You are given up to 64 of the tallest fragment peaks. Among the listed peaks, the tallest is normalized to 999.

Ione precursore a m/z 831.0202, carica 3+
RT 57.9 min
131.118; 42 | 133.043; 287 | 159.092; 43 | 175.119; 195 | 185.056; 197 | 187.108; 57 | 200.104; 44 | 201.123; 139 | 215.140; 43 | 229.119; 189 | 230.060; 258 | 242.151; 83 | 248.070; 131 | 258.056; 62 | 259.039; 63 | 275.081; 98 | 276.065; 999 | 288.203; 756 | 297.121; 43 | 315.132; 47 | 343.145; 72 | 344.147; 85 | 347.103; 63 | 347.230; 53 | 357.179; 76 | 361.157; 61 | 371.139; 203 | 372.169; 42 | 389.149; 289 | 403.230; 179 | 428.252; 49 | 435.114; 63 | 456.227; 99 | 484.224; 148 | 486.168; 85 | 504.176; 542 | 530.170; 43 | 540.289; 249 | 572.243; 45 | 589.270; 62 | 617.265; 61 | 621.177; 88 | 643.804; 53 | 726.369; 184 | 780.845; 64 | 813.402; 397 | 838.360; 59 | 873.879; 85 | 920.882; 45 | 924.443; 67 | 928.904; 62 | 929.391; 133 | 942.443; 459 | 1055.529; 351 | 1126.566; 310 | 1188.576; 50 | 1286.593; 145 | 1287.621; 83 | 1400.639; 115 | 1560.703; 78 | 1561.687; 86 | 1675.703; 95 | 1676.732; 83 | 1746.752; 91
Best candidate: C(cam)DLDLQADC(cam)NC(cam)ALESWHDIR (0.99)
Mods: carbamidomethylation on C1, carbamidomethylation on C9 and carbamidomethylation on C11 | Calculated monoisotopic mass: 2490.0362 Da | Precursor error: +1.0 ppm | Explained intensity: 80% | Organism: Homo sapiens | Residues the ladder does not order: C1-D2
Marked peaks: a1 133.04, W immonium 159.09, y1 175.12, int. QA 200.10, int. DL-CO 201.12, int. DL 229.12, int. LQ 242.15, a2 248.07, b2-H2O 258.06, int. C(cam)N 275.08, b2 276.07, y2 288.20, int. QAD 315.13, int. DLD 344.15, int. ADC(cam) 347.10, int. DLQ 357.18, a3 361.16, b3-H2O 371.14, b3 389.15, y3 403.23, int. C(cam)NC(cam) 435.11, b4-H2O 486.17, b4 504.18, y4 540.29, a5 589.27, b5 617.27, y10^2 643.80, y5 726.37, y12^2 780.85, y6 813.40, y13^2 838.36, y14^2 873.88, y15-H2O^2 928.90, y15-NH3^2 929.39, y7 942.44, y8 1055.53, y9 1126.57, y10 1286.59, y11 1400.64, y13 1675.70

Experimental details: Sample from Homo sapiens. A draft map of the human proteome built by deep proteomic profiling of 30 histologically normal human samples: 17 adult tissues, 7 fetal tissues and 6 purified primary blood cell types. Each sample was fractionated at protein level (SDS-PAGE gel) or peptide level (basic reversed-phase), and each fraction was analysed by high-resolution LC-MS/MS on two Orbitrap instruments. Sample details: clinical group: histologically normal; time: adult; material: monocytes; extract: basic reversed-phase peptide fractionation; method: basic reversed-phase fractionation, LTQ Orbitrap Elite; fraction: 17. Enzymatic digestion was performed using trypsin. Spectra were acquired by HCD fragmentation.